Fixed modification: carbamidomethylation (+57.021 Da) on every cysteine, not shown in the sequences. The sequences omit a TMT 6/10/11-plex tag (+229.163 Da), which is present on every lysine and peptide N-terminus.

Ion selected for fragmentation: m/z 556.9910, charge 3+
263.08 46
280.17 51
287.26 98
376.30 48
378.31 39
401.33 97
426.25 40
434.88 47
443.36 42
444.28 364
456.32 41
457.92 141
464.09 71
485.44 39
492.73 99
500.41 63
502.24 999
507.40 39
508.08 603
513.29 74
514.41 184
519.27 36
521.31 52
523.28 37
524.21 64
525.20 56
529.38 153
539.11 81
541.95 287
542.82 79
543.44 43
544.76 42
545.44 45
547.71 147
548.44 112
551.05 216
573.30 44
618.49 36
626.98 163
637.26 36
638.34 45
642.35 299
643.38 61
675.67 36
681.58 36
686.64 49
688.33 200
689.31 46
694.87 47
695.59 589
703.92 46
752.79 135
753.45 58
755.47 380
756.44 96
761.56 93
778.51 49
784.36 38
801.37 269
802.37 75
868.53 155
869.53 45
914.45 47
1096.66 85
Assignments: 280.17 y2 +NF | 573.30 y4 +RH | 287.26 y4(2+) | 688.33 y5 +D | 801.37 y6 +L | 401.33 y6(2+) | 914.45 y7 +L | 457.92 y7(2+) | 514.41 y8(2+) +L | 456.32 b2 +LL | 513.29 b3 +G | 642.35 b4 +E | 755.47 b5 +L | 868.53 b6 +L | 434.88 b6(2+) | 1096.66 b8 +LD | 626.98 b9(2+) +R | 695.59 b10(2+) +H | 752.79 b11(2+) +N | 502.24 b11(3+) | 263.08 y2-NH3 | 784.36 y6-NH3 | 485.44 a3 | 551.05 precursor-H2O(3+) | 643.38 b4+i | 689.31 y5+i | 756.44 b5+i | 802.37 y6+i | 869.53 b6+i
Match: LLGELLLDRHNF 0.75; LLGELILDRHNF 0.25
These differ only by I and L, which have the same mass.
Observed mass: 1667.951 Da

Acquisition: Organism(s): Rattus norvegicus. Sample conditions: strain: Han Wistar (RjHan:WI); time: 12 weeks on diet; diet: CDAA and CSAA animals mixed in one TMT plex. Enzyme: trypsin. Instrument: Orbitrap Fusion Lumos; fragmentation: CID. Low-resolution MS/MS; allow 0.5 m/z on fragment masses.